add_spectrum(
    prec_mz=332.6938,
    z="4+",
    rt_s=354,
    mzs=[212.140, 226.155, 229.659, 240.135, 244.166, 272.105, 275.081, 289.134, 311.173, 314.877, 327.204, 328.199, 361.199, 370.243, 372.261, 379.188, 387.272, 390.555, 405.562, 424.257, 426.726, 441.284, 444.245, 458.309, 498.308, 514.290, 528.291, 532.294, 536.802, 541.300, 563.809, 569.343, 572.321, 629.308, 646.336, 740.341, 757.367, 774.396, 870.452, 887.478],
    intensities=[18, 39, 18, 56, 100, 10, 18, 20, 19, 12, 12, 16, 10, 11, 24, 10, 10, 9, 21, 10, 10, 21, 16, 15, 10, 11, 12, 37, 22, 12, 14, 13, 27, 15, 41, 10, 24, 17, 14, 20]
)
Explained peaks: {"244.17": "y2", "372.26": "y3", "532.29": "y4", "646.34": "y5", "774.40": "y6", "887.48": "y7", "444.25": "y7^2", "536.80": "y8^2", "572.32": "y9^2", "405.56": "y10^3", "441.28": "b4", "226.16": "y2-H2O", "629.31": "y5-NH3", "757.37": "y6-NH3", "379.19": "y6-NH3^2", "870.45": "y7-NH3", "528.29": "y8-NH3^2", "563.81": "y9-NH3^2", "424.26": "b4-NH3", "212.14": "b4-H2O^2", "275.08": "internal-NC(cam)", "289.13": "internal-C(cam)K", "328.20": "internal-AAK(cam)", "370.24": "internal-AK(cam)L", "498.31": "internal-AK(cam)LQ"}
Putative IDs: {"LAAK(cam)LQNC(cam)KPK": 0.85, "(cam)-LAAKLQNC(cam)KPK": 0.05}
The doubt is over which residue is modified.
Molecular formula: C57H102N18O16S
Calculated mass: 1326.7442 Da
Mass error: +1.4 ppm
Share of listed intensity explained: 72%
Bonds covered: 9 of 10
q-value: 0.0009
From protein: Apolipophorin isoform X1 (LOC113521068, A0A6J1X726)
Location: 447-457
Taxon: Galleria mellonella
Residues whose order the peaks leave open: P10-K11

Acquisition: Species of origin: Galleria mellonella. Conditions of this sample: material: saliva; time: larva; medium: beeswax. The digestion used trypsin. Recorded on Q Exactive HF.